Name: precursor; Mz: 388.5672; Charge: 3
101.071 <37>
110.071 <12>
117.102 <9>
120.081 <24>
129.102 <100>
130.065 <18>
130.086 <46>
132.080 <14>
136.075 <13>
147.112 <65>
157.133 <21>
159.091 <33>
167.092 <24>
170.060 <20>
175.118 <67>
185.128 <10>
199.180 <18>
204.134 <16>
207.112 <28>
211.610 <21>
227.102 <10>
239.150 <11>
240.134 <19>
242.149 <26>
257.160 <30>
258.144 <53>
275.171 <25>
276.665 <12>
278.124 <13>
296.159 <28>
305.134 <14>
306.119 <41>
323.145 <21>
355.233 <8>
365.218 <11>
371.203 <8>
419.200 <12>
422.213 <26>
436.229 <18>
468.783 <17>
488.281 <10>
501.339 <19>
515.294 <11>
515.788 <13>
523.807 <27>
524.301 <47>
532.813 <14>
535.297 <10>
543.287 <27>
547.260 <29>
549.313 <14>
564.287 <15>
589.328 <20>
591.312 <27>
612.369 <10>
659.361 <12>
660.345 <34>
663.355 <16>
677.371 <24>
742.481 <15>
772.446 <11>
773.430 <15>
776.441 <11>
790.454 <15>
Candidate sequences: {"VQH[Carbamidomethyl]IQLLQK": "85%"}
Formula: C52H90N16O14
Calculated monoisotopic mass: 1162.6822 Da
Precursor mass error: -2.1 ppm
Species: Homo sapiens
Precursor neutral mass: 1162.680 Da
Stretches of unproven order: none
Peaks accounted for:
ion	m/z
Imm-Q	101.07
Imm-H	110.07
y1-H2O	129.10
y1-NH3	130.09
y1	147.11
b3^2	211.61
y2-H2O	257.16
y2-NH3	258.14
y2	275.17
int(IQL)	355.23
b3	422.21
int(QH[Carbamidomethyl]I)	436.23
y7^2	468.78
y4	501.34
y8-NH3^2	524.30
y8^2	532.81
b4	535.30
int(H[Carbamidomethyl]IQL)	549.31
int(QH[Carbamidomethyl]IQ)	564.29
y5-NH3	612.37
b5	663.36
y6	742.48
b6	776.44

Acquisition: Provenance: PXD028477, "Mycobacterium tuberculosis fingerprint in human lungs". The study's record names Homo sapiens and Mycobacterium tuberculosis H37Rv. Sample details: material: exhaled breath condensate; extract: total protein, trypsin digest. Peptides were produced with trypsin as the protease. The mass spectrometer used for acquisition was Q Exactive HF-X.